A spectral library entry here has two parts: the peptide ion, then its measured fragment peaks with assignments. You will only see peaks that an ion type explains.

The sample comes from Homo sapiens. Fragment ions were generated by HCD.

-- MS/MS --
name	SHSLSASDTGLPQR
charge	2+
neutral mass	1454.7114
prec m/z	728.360
#m/z	relative abundance	label
110.072	5	H immonium
175.119	5	y1+
197.104	7	a2+
225.098	100	b2+
294.121	7	b3-H2O+
303.183	4	y2+
312.130	30	b3+
383.206	8	y3-NH3+
400.230	25	y3+
407.205	8	b4-H2O+
425.217	6	b4+
494.235	5	b5-H2O+
671.384	29	y6+
676.341	5	y13-NH3++
684.848	7	y13++
719.358	22	precursor-H2O++
719.859	23	precursor-NH3++
873.449	19	y8+
944.483	25	y9+
1031.516	45	y10+
1144.601	34	y11+
1231.629	73	y12+
Match confidence: 99%